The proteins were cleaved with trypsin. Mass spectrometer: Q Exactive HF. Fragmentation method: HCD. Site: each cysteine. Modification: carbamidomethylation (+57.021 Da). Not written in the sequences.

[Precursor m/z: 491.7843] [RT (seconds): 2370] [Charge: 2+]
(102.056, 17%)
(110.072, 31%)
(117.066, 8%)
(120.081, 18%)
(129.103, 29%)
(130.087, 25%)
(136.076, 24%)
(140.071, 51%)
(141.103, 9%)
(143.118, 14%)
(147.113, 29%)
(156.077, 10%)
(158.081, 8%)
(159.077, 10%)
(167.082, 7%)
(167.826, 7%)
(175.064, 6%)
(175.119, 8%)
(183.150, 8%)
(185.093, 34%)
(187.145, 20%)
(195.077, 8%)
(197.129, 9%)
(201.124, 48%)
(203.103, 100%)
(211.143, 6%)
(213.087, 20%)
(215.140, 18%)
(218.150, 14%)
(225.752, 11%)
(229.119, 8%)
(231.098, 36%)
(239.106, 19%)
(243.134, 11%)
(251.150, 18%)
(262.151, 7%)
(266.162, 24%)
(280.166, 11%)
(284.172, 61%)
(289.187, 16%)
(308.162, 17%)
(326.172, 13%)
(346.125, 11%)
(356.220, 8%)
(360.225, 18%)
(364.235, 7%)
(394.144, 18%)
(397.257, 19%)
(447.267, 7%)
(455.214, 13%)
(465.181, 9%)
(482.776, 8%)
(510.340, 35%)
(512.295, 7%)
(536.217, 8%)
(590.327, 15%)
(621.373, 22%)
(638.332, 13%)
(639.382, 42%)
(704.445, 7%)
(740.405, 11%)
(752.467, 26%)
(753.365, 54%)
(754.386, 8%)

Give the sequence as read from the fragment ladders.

Precursor neutral mass is 981.554 Da (m/z 491.7843, charge state 2+).

Stepping through the y ions from the C-terminus, beginning from water plus a proton (19.018):
y1 147.113: +128.095 = K
y2 284.172: +137.059 = H
y3 397.257: +113.085 = L/I
y4 510.340: +113.083 = L/I
y5 639.382: +129.042 = E
y6 752.467: +113.085 = L/I
Intact peptide (MH+) less the final y ion: 230.09 = a gap that could be E + T, or M + V

Reading, N- to C-terminus: (230.09 Da)LELLHK (unresolved stretches are given as masses). L stands for leucine or isoleucine, which have the same mass.

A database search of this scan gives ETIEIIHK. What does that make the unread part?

230.09 = ET (calculated 230.090)
The peptide's calculated mass is 981.549 Da.

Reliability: secure
Assignments: 147.113 (y1), 284.172 (y2), 397.257 (y3), 510.340 (y4), 639.382 (y5), 752.467 (y6), 231.098 (b2), 129.103 (y1-H2O), 130.087 (y1-NH3), 266.162 (y2-H2O), 621.373 (y5-H2O), 213.087 (b2-H2O), 326.172 (b3-H2O), 455.214 (b4-H2O), 102.056 (a1), 203.103 (a2), 482.776 (p-H2O(2+)), 187.145 (int TI-CO), 197.129 (int TI-H2O), 215.140 (int TI), 243.134 (int IE), 251.150 (int IH), 356.220 (int IEI), 364.235 (int IIH), 110.072 (H immonium)
Apparently also in the isolation window: TEDFMAAAK, charge 2, m/z 492.23; its peaks: 218.150 (y2), 289.187 (y3), 346.125 (b3), 360.225 (y4), 638.332 (y6), 753.365 (y7)